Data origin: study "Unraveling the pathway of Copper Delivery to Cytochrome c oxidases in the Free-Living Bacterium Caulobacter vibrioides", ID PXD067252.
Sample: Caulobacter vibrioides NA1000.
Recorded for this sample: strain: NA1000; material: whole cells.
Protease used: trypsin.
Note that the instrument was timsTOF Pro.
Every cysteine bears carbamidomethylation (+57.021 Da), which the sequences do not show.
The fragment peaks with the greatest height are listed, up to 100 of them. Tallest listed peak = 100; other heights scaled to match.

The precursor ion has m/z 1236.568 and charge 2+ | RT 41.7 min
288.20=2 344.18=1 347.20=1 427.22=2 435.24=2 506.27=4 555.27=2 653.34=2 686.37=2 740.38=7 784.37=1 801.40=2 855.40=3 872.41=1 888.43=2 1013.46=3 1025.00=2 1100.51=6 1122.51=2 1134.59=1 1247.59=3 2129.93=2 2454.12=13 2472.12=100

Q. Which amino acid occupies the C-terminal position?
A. Arginine, i.e. R.

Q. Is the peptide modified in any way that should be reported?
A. The answer is yes: oxidation on M20.

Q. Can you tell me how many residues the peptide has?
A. Residue count: 22.

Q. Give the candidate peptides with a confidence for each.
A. QTITELDSSSYFSSADSFAM(ox)IR
Confidence: 99%

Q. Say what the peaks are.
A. y_2 at 288.20, y_3 at 435.24, y_4 at 506.27, y_5 at 653.34, y_6 at 740.38, y_7 at 855.40, y_9 at 1013.46, y_10 at 1100.51, y_11 at 1247.59, y_19 at 2129.93, b_6 at 686.37, b_7 at 801.40, b_8 at 888.43, b_4-NH3 at 427.22, b_5-H2O at 555.27, b_7-NH3 at 784.37, p at 2472.12

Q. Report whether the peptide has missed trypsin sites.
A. No missed cleavages.

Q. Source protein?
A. Succinyl-CoA:3-ketoacid-coenzyme A transferase subunit B (CCNA_00207, A0A0H3C682), residues 72 to 93.

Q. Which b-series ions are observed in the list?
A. b6, b7 and b8.

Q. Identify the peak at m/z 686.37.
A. m/z 686.37 is labelled b_6, which refers to the first 6 residues (QTITEL), charge 1+.